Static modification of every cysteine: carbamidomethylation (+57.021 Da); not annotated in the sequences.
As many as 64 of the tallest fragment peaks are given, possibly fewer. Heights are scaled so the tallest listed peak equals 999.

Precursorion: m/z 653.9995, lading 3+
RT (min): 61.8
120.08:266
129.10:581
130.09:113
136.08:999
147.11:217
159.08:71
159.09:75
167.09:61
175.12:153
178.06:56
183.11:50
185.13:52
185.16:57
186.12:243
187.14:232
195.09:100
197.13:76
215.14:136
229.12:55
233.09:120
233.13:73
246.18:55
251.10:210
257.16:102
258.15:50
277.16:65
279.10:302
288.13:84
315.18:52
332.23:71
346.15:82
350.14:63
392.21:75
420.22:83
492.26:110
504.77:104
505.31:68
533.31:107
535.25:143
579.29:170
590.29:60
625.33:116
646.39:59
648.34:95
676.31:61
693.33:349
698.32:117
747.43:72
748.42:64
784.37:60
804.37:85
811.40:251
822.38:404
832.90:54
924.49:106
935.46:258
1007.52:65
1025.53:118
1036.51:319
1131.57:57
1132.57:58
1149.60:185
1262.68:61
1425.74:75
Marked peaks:
| m/z | ion |
|---|---|
| 147.11 | y1 +K |
| 332.23 | y3 +GK |
| 492.26 | y4 +C |
| 579.29 | y5 +S |
| 693.33 | y6 +N |
| 822.38 | y7 +E |
| 935.46 | y8 +L |
| 1036.51 | y9 +T |
| 1149.60 | y10 +L |
| 1262.68 | y11 +I |
| 1425.74 | y12 +Y |
| 279.10 | b2 +YD |
| 350.14 | b3 +A |
| 535.25 | b5 +GK |
| 698.32 | b6 +Y |
| 811.40 | b7 +I |
| 924.49 | b8 +L |
| 1025.53 | b9 +T |
| 129.10 | y1-H2O |
| 130.09 | y1-NH3 |
| 676.31 | y6-NH3 |
| 804.37 | y7-H2O |
| 1132.57 | y10-NH3 |
| 1007.52 | b9-H2O |
| 625.33 | b11-H2O^2 |
| 251.10 | a2 |
| 186.12 | int GK |
| 187.14 | int LT-CO |
| 197.13 | int LT-H2O |
| 215.14 | int LT |
| 257.16 | int AGK |
| 277.16 | int YI |
| 346.15 | int CGK |
| 420.22 | int AGKY |
| 136.08 | Y immonium |
Sequence: YDAGKYILTLENSCGKK (99%)
PTMs: only the fixed ones; Chemical formula: C86H138N22O28S; Theoretical neutral mass: 1958.9772 Da; Error: -0.3 ppm; Intensity explained: 74%; Protein match: Titin (TTN, Q8WZ42); Protein positions: 20686-20702; Species: Homo sapiens; Measured neutral mass: 1958.977 Da; Residues the ladder does not order: Y1-D2, G4-K5, G15-K16

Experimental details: The material is from Homo sapiens. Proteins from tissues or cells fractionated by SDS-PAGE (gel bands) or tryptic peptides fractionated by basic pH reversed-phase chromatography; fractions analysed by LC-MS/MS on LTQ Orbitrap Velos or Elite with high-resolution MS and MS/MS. Experimental condition: clinical group: histologically normal; time: fetal; material: heart; extract: basic reversed-phase peptide fractionation; method: basic reversed-phase fractionation, LTQ Orbitrap Elite; fraction: 07. Enzymatic digestion was performed using trypsin. The peptide ions were fragmented by HCD.